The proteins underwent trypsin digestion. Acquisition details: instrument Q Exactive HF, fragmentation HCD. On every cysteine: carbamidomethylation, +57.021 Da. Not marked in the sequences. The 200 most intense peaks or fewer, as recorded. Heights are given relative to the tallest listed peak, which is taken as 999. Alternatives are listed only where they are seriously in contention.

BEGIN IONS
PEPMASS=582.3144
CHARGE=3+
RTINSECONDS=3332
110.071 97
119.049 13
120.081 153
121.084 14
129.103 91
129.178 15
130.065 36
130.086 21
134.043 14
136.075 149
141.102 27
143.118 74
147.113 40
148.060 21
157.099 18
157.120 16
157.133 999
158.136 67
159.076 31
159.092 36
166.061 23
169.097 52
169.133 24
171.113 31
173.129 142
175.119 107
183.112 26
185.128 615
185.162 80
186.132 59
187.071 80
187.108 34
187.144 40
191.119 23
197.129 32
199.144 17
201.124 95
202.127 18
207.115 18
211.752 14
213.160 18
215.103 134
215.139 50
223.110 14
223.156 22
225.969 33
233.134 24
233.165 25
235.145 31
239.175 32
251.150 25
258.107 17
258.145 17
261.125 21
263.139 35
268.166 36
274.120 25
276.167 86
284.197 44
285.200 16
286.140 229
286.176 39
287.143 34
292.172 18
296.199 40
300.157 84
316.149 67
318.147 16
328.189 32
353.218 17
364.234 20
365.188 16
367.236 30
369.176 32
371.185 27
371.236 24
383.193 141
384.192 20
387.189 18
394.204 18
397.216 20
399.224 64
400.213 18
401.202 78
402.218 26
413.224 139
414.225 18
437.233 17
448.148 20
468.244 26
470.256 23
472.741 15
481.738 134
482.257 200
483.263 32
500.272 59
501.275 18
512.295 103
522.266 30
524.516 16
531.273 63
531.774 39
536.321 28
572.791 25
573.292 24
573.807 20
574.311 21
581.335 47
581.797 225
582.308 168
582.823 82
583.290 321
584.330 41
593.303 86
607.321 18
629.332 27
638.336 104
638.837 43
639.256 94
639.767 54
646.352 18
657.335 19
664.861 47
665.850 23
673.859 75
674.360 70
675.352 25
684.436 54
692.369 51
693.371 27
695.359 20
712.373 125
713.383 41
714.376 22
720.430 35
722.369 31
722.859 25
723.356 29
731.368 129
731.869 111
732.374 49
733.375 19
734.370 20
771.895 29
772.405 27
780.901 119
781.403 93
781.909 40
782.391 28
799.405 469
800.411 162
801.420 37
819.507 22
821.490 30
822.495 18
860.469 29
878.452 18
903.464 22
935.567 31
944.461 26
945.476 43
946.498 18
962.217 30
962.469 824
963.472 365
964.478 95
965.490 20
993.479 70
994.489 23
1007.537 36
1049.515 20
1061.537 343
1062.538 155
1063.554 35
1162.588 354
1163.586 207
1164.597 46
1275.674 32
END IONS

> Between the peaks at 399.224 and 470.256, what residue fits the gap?
It works out to 71.032, which fits alanine (A) (residue mass 71.037).

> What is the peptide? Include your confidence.
* ALVDALTVYSEAVHTR - 0.99

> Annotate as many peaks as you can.
y1 +R 175.12, y2 +T 276.17, y3 +H 413.22, y3^2+ 207.12, y4 +V 512.30, y5^2+ +A 292.17, y6 +E 712.37, y7 +S 799.41, y8 +Y 962.47, y8^2+ 481.74, y9 +V 1061.54, y9^2+ 531.27, y11 +LT 1275.67, y11^2+ 638.34, y12^2+ +A 673.86, y13^2+ +D 731.37, y14^2+ +V 780.90, b2 +AL 185.13, b3 +V 284.20, b4 +D 399.22, b5 +A 470.26, b11 1162.59, y8-18 944.46, y9-18^2+ 522.27, y10-18^2+ 572.79, y11-18^2+ 629.33, y13-18^2+ 722.37, y13-17^2+ 722.86, y14-18^2+ 771.90, a2 157.13, parent^3+ 582.31, internal-AV-28 143.12, internal-DA-28 159.08, internal-AV 171.11, internal-TV-28 173.13, internal-TV-18 183.11, internal-DA 187.07, internal-VD-28 187.11, internal-LT-28 187.14, internal-LT-18 197.13, internal-TV 201.12, internal-LV 213.16, internal-VD 215.10, internal-LT 215.14, internal-VY-28 235.15, internal-VY 263.14, internal-ALT-18 268.17, internal-VDA 286.14, internal-ALT 286.18, internal-DAL 300.16, internal-LVD 328.19, internal-SEAV 387.19, internal-DALT 401.20, imm H 110.07, imm Y 136.08, a2 iso1 158.14, b2 iso1 186.13, internal-TV iso1 202.13, b3 iso1 285.20, internal-VDA iso1 287.14, y3 iso1 414.23, y9^2+ iso1 531.77, y10-18^2+ iso1 573.29, y11^2+ iso1 638.84, y12^2+ iso1 674.36, y6 iso1 713.38, y13-17^2+ iso1 723.36, y13^2+ iso1 731.87, y13^2+ iso2 732.37, y14^2+ iso1 781.40, y14^2+ iso2 781.91, y7 iso1 800.41, y7 iso2 801.42, y8 iso1 963.47, y8 iso2 964.48, y9 iso1 1062.54, b11 iso1 1163.59, b11 iso2 1164.60

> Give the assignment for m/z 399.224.
You are looking at b4 at m/z 399.224, which corresponds to the first 4 residues (ALVD), charge 1+.

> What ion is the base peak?
You are looking at a2 at m/z 157.133, which corresponds to the first 2 residues (AL), charge 1+, minus CO.

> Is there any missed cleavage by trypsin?
None were missed.